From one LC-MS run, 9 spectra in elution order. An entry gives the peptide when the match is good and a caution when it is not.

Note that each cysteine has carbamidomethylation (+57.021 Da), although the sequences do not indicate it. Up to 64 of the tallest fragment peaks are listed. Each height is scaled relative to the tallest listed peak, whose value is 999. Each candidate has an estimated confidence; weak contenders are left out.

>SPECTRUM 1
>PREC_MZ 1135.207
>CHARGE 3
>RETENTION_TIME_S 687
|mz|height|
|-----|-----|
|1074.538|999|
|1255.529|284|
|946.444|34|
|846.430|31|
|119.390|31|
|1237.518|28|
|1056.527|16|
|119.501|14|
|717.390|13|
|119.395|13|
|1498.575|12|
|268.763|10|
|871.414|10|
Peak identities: nothing assigned
Rank 1: no confident match

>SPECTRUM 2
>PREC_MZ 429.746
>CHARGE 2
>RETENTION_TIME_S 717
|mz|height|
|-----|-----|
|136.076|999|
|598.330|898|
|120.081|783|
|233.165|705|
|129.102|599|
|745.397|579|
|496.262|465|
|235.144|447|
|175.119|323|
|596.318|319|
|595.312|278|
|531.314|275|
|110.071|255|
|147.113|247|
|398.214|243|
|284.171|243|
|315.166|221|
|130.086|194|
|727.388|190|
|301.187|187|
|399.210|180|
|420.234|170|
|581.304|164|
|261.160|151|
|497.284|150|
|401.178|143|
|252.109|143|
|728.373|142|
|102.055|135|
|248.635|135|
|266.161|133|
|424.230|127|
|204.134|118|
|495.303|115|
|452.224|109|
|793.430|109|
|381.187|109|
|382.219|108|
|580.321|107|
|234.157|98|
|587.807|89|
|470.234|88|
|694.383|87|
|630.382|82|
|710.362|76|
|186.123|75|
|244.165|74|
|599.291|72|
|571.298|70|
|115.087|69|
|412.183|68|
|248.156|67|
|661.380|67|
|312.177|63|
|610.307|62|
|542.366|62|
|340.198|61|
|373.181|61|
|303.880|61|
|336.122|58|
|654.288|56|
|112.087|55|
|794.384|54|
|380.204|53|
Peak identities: 147.113: y1; 284.171: y2; 398.214: y3; 497.284: y4; 598.330: y5; 745.397: y6; 261.160: b2; 129.102: y1-H2O; 130.086: y1-NH3; 266.161: y2-H2O; 380.204: y3-H2O; 381.187: y3-NH3; 580.321: y5-H2O; 581.304: y5-NH3; 727.388: y6-H2O; 728.373: y6-NH3; 233.165: a2; 252.109: internal NH; 315.166: internal TVN; 452.224: internal TVNH; 110.071: imm H; 120.081: imm F
Rank 1: IFTVNHK
Est. probability: 0.90

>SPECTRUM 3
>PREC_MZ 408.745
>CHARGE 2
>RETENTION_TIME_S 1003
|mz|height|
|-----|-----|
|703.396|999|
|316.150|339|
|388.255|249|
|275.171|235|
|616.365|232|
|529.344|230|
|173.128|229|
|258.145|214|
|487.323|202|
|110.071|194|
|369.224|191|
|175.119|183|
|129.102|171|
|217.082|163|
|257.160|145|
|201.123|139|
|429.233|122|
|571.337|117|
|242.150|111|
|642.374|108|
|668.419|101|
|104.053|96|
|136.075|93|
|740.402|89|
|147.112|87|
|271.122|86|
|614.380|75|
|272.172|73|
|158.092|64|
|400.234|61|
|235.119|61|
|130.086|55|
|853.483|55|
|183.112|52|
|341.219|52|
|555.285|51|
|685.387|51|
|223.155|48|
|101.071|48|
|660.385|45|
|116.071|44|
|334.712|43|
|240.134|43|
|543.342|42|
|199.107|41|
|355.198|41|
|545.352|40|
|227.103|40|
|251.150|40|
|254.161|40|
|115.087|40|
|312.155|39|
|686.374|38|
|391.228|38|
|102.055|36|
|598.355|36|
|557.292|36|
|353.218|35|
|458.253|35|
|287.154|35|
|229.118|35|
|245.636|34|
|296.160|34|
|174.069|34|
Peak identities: 147.112: y1; 275.171: y2; 388.255: y3; 487.323: y4; 616.365: y5; 703.396: y6; 201.123: b2; 429.233: b4; 129.102: y1-H2O; 130.086: y1-NH3; 257.160: y2-H2O; 258.145: y2-NH3; 598.355: y5-H2O; 685.387: y6-H2O; 686.374: y6-NH3; 183.112: b2-H2O; 312.155: b3-H2O; 173.128: a2; 400.234: p-NH3++; 217.082: internal SE; 229.118: internal EV; 242.150: internal LQ; 316.150: internal SEV; 341.219: internal VLQ; 101.071: imm Q; 102.055: imm E
Rank 1: ISEVLQK
Est. probability: 0.95

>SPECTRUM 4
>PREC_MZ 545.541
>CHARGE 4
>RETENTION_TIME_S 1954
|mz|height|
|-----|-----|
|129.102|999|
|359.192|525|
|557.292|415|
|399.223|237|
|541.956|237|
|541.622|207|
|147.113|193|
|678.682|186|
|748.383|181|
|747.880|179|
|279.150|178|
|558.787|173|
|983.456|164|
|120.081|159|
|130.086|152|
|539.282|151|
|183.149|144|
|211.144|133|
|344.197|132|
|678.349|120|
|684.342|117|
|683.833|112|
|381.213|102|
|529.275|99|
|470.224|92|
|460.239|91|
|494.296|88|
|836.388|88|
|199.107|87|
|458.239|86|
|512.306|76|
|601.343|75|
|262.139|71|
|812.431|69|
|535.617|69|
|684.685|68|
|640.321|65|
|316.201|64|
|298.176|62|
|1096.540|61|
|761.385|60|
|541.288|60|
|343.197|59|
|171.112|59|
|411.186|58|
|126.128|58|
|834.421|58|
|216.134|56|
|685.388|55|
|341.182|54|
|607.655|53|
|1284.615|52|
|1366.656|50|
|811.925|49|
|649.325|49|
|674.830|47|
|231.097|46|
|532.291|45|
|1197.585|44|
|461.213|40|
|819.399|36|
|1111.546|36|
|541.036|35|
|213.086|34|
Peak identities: nothing assigned
Rank 1: no peptide assigned

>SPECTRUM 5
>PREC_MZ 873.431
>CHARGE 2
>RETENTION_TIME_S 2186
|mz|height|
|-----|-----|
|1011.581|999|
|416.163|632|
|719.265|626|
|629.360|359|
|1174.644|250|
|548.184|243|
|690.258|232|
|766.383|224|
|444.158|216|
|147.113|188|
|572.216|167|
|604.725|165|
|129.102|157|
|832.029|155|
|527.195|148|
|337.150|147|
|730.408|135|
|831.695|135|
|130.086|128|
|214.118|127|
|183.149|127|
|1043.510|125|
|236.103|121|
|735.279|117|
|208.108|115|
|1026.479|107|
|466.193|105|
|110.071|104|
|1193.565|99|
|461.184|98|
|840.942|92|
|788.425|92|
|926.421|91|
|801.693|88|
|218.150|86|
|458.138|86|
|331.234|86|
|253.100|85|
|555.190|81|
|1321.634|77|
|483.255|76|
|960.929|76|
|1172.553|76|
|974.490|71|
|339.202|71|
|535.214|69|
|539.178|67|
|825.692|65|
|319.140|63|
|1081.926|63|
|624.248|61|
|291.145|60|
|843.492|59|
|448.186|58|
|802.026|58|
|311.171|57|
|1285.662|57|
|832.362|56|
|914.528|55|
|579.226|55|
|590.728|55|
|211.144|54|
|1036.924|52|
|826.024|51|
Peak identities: nothing assigned
Rank 1: no peptide assigned

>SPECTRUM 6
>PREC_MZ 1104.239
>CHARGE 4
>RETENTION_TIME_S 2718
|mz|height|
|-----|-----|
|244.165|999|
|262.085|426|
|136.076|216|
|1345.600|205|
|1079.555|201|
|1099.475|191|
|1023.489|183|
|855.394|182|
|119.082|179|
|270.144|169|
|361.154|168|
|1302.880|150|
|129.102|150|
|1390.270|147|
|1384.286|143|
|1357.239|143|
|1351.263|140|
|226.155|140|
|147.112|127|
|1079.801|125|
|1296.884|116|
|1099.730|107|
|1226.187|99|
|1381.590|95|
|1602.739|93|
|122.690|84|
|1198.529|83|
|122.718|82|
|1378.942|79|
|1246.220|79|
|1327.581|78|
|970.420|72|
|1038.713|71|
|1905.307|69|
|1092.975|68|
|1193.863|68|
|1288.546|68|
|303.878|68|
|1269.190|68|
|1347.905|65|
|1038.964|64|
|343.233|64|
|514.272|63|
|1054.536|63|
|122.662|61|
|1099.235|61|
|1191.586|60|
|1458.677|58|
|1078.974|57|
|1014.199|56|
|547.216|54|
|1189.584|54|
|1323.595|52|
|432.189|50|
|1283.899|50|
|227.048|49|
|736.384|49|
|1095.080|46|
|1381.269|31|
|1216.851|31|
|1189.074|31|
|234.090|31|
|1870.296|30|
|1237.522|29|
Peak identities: nothing assigned
Rank 1: unknown

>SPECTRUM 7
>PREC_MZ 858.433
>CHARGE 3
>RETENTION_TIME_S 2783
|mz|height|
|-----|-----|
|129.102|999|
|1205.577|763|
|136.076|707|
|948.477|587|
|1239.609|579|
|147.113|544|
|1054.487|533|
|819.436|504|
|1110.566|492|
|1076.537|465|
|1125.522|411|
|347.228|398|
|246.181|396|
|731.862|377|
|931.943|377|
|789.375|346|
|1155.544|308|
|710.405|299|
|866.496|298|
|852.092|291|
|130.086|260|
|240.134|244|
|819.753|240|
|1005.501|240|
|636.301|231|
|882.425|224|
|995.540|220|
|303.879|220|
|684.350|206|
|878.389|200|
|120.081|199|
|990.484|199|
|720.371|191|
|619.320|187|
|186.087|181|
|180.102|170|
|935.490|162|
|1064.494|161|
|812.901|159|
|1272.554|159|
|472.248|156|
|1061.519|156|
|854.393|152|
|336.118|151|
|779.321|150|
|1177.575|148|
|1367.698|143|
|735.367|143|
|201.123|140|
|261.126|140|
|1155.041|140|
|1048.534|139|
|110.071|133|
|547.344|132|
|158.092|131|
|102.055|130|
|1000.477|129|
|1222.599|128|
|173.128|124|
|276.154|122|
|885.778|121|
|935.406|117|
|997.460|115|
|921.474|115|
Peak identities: nothing assigned
Rank 1: no reliable match

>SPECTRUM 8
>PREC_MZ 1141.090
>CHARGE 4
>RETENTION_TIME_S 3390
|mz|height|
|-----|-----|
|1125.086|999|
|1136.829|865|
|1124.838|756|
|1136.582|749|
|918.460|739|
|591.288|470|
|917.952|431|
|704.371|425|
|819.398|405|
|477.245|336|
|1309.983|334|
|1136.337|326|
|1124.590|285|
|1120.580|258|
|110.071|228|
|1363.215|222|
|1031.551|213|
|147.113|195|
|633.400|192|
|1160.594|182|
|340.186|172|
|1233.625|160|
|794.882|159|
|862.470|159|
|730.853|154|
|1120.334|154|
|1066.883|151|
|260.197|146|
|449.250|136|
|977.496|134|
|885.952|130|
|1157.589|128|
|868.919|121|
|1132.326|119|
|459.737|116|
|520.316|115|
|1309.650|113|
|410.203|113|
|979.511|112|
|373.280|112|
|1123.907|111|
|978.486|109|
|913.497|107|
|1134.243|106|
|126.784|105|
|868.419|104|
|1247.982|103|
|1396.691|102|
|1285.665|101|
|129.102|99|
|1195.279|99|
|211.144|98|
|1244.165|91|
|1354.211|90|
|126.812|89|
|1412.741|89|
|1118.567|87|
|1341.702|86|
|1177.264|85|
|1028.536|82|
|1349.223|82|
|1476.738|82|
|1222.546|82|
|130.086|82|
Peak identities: nothing assigned
Rank 1: unidentified

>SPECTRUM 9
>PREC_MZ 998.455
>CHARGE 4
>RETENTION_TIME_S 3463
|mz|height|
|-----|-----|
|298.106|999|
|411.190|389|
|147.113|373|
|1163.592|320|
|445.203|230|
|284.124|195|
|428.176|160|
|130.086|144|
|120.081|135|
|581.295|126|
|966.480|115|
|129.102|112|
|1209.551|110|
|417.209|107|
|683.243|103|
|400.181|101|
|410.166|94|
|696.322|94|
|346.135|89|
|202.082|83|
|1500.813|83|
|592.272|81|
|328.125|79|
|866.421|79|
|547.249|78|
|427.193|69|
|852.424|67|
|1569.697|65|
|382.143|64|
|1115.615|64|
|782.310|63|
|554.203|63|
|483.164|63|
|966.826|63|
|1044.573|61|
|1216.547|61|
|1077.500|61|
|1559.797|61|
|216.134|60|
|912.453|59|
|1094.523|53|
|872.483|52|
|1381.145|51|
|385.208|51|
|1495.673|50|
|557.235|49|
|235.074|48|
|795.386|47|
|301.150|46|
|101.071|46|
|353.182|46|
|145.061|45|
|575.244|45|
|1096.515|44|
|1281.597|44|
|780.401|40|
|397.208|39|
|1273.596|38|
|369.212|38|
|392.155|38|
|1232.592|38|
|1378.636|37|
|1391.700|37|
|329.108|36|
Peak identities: nothing assigned
Rank 1: none found

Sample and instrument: Sample from Homo sapiens. Experimental condition: material: right atrium biopsy; clinical group: mitral valve regurgitation; fraction: 4. Peptides were generated by digestion with trypsin. Spectra were acquired by HCD fragmentation; the instrument was Q Exactive.